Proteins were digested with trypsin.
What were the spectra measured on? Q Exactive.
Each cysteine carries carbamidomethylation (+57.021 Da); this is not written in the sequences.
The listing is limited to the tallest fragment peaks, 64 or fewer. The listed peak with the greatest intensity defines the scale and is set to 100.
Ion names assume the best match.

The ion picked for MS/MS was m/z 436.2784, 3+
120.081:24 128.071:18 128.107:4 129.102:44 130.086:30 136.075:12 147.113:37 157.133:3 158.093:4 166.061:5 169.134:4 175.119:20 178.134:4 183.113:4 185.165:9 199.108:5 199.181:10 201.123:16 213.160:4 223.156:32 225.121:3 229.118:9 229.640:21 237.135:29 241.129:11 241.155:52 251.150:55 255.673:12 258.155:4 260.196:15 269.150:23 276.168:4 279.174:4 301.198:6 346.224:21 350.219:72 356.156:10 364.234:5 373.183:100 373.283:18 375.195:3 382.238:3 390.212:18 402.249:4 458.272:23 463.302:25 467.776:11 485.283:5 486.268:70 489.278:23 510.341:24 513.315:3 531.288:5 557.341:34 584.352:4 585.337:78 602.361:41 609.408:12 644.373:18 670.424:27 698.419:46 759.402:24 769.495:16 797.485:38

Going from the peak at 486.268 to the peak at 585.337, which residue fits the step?
The peaks are 99.069 apart, matching valine (V) with residue mass 99.068.

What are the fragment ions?
129.10	y1-H2O
130.09	y1-NH3
147.11	y1
241.13	b2-NH3
255.67	y4 2+
258.16	b2
260.20	y2
350.22	int(LVH)
356.16	b3-NH3
364.23	int(HLL)
373.18	b3
373.28	y3
458.27	a4
463.30	int(LVHL)
467.78	b8 2+
486.27	b4
510.34	y4
557.34	a5
585.34	b5
609.41	y5
670.42	a6
698.42	b6
769.50	a7
797.49	b7

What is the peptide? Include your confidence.
TRDIVLVHLLK
Reliability: secure, 99%
Next best: none in contention

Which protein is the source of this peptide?
Asparaginase (TDE_0198, Q73R93), residues 283 to 293.

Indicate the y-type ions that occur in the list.
y1, y2, y3, y4 and y5.